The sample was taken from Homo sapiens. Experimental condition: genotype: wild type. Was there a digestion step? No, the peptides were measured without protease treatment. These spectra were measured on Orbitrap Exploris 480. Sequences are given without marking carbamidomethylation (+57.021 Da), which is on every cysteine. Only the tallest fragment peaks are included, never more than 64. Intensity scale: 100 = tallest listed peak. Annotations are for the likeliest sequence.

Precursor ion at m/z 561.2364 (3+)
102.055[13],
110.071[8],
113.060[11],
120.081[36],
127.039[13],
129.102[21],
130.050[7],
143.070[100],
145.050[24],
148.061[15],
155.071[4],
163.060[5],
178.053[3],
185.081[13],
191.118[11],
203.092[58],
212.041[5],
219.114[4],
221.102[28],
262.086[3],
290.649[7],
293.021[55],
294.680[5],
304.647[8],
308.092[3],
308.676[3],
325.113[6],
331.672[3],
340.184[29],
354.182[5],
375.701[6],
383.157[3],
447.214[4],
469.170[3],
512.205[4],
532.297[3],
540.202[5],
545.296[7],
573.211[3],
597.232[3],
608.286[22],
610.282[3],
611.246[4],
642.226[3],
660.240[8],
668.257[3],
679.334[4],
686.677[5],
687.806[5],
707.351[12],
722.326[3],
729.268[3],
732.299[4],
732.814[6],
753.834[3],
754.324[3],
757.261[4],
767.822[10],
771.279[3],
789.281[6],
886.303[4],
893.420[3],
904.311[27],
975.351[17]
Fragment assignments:
y_1	148.061
y_2	308.092
y_5	573.211
y_6	660.240
y_7	789.281
y_8	904.311
y_9	975.351
y_12 2+	668.257
y_13 2+	732.299
b_2	219.114
b_5	608.286
b_5 2+	304.647
b_6	707.351
b_6 2+	354.182
b_8	893.420
b_8 2+	447.214
b_13 2+	687.806
b_14 2+	767.822
y_1-H2O	130.050
y_6-H2O	642.226
y_7-H2O	771.279
y_8-H2O	886.303
a_2	191.118
int DESH	469.170
E immonium	102.055
H immonium	110.071
F immonium	120.081
Call: FAKTCVADESHAGCE (prob. 99%)
Modifications: only the fixed ones
Chemical formula: C68H104N20O26S2
Intensity explained: 34%
Bonds covered: 10 of 14
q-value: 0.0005
Species: Bos taurus
Measured neutral mass: 1680.687 Da
Order not shown by the fragments: F1-A2, T4-C5, H11-G13